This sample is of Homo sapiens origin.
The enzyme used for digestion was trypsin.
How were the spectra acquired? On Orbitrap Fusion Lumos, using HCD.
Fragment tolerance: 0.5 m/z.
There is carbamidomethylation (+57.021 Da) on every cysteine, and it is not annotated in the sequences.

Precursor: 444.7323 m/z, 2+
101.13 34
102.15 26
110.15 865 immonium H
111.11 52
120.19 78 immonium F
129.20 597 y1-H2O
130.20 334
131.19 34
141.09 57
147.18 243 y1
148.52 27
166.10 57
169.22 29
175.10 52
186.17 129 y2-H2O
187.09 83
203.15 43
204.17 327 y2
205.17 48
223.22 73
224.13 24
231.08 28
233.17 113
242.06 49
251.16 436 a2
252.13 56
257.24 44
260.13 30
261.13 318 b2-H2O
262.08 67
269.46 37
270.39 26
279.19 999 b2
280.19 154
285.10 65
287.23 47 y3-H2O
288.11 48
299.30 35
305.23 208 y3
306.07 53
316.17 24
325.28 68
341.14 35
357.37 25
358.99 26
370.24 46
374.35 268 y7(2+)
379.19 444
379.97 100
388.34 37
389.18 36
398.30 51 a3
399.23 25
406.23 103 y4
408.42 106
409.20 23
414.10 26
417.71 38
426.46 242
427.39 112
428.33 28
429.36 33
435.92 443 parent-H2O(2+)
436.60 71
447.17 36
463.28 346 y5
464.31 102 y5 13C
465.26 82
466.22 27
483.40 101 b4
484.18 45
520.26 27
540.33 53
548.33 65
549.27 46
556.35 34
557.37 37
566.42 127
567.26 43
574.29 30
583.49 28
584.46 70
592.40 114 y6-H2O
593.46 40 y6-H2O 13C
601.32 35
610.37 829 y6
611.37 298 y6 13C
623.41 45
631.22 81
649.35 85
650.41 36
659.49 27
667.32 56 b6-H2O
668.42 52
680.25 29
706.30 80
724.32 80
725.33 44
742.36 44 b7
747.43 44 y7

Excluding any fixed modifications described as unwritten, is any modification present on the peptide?
Yes. Modification entry: formylation on the N-terminus.

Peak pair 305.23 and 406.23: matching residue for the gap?
Gap 101.00: threonine (T), residue mass 101.05.

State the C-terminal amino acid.
Lysine, i.e. K.

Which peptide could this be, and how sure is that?
[Formyl]-IHFGTTGK, 0.90

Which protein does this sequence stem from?
Myosin-2 (MYH2, Q9UKX2), residues 253 to 260; the same sequence is also encoded elsewhere (other genes: 3).

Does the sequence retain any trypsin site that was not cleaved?
None.